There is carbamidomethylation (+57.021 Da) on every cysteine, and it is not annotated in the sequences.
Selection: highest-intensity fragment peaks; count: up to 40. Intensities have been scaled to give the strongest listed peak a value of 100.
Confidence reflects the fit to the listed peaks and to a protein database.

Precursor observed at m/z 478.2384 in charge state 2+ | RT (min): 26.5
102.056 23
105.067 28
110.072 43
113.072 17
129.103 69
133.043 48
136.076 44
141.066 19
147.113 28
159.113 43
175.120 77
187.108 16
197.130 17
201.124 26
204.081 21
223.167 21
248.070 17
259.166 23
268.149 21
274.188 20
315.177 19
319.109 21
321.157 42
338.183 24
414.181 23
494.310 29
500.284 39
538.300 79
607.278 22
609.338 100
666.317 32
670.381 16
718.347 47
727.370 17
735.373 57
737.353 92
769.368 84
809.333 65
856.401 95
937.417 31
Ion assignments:
175.120 y1 +R
338.183 y2 +Y
538.300 y4 +SI
609.338 y5 +A
769.368 y6 +C
856.401 y7 +S
187.108 b2 +VS
321.157 y2-17
159.113 a2
319.109 internal SCA
133.043 imm. C(cam)
136.076 imm. Y
Sequences that fit:
1) VSCASIYR	99%
Molecular formula: C40H66N12O13S | Calculated mass: 954.4593 Da | Mass error: +3.1 ppm | Intensity explained: 43% | Cleavages seen: 6 of 7 | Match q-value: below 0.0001 | From protein: Tetratricopeptide repeat protein (HMPREF9195_01220, A0AA87NQQ2) | Observed mass: 954.462 Da | Residues whose order the peaks leave open: S5-I6

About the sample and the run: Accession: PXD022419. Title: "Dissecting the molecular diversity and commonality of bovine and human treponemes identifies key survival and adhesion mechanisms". Digested with trypsin. Instrument used: Q Exactive.